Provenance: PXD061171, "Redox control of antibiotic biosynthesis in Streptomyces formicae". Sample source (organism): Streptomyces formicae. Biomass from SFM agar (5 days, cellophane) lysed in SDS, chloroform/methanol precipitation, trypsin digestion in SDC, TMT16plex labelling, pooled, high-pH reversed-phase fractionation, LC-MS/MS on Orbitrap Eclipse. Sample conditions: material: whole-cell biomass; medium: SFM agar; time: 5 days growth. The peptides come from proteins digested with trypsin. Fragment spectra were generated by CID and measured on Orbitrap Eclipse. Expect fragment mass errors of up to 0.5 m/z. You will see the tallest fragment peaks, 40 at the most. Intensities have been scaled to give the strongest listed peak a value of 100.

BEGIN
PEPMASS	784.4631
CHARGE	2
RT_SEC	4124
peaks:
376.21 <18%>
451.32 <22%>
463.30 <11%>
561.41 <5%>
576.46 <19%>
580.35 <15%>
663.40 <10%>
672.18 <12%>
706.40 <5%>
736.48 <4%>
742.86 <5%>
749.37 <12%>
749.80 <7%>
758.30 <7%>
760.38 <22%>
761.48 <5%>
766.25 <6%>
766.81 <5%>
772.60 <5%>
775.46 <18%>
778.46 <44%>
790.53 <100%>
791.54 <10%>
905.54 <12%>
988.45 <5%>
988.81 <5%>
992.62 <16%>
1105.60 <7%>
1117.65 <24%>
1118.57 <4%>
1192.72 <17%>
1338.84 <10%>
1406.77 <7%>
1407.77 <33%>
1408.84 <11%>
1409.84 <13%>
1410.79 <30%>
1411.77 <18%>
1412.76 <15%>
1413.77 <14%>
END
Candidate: [+304.2071]-ASLSDPLEK[+304.2071]
Est. probability: 0.99
Modified residues: a TMTpro tag on the N-terminus and a TMTpro tag on K9
Formula: C57[13C]14H120N12[15N]4O22
Calculated mass: 1566.9114 Da
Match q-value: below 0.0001
Protein match: Cystathionine beta-synthase (KY5_3275c, A0A291Q9Y4)
Location: 400-408
Organism: Streptomyces formicae
Order taken from the database: P6-L7
Fragment annotation: 376.21 -> b1 | 451.32 -> y1 | 463.30 -> b2 | 576.46 -> b3 | 580.35 -> y2 | 663.40 -> b4 | 760.38 -> b5-H2O | 761.48 -> b5-H2O isotope | 772.60 -> y4-H2O | 775.46 -> precursor-H2O 2+ | 778.46 -> b5 | 790.53 -> y4 | 791.54 -> y4 isotope | 905.54 -> y5 | 988.45 -> b7 | 992.62 -> y6 | 1105.60 -> y7 | 1117.65 -> b8 | 1118.57 -> b8 isotope | 1192.72 -> y8